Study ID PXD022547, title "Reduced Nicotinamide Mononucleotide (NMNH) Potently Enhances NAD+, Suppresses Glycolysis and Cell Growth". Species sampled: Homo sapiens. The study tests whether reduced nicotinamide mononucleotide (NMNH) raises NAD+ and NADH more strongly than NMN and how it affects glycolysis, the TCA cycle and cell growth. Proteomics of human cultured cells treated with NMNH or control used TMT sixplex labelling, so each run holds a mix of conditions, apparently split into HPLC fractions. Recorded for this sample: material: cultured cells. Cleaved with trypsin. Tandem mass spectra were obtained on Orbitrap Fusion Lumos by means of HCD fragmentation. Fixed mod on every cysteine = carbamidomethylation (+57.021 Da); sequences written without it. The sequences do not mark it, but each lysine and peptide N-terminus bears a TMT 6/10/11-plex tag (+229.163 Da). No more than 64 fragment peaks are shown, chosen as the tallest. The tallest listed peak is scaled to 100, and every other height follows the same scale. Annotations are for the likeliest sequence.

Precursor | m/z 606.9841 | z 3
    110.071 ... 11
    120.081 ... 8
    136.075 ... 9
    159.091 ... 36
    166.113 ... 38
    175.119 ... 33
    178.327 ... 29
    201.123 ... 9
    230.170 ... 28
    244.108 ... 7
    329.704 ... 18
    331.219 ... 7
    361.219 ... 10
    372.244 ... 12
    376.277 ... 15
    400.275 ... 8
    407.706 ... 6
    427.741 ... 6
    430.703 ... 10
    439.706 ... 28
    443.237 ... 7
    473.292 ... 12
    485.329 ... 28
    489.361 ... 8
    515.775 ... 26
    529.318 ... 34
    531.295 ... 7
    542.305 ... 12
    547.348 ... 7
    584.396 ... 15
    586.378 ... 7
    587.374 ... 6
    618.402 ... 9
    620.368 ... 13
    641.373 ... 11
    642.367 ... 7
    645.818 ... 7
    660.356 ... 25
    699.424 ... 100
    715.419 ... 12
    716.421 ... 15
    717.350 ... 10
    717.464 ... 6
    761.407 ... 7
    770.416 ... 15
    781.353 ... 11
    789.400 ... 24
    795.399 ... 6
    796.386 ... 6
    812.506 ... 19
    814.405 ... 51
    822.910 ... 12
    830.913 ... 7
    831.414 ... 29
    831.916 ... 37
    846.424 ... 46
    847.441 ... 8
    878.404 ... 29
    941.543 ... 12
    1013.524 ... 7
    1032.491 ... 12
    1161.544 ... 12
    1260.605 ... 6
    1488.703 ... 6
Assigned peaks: 175.12 (y1) | 331.22 (y2) | 166.11 (y2²⁺) | 329.70 (y5²⁺) | 515.78 (y8²⁺) | 645.82 (y10²⁺) | 400.28 (b2) | 529.32 (b3) | 660.36 (b4) | 789.40 (b5) | 846.42 (b6) | 1032.49 (b7) | 1161.54 (b8) | 1260.61 (b9) | 1488.70 (b11) | 822.91 (b12²⁺) | 443.24 (y3-NH3) | 542.31 (y4-NH3) | 641.37 (y5-NH3) | 770.42 (y6-NH3) | 1013.52 (y8-NH3) | 814.41 (b12-NH3²⁺) | 761.41 (a5) | 244.11 (internal GW) | 159.09 (immonium W) | 230.17 (whole tag)
Likeliest peptide: GLEMEGWEVVERR
Confidence in the match: high
Competing matches: none found
Modifications: only the fixed ones
Calculated mass: 1817.9297 Da
Share of listed intensity explained: 46%
Protein: DnaJ homolog subfamily C member 11 (DNAJC11, Q9NVH1)
Location: 85-97
Precursor neutral mass: 1817.930 Da
Stretches of unproven order: G1-L2, V10-E11
Probable second peptide in the scan: AALVDLEPGTM[+15.9949]DSVR (3+, m/z 606.99): 361.22 (y3) | 372.24 (b2) | 485.33 (b3) | 584.40 (b4) | 699.42 (b5) | 781.35 (y7) | 812.51 (b6) | 878.40 (y8) | 941.54 (b7)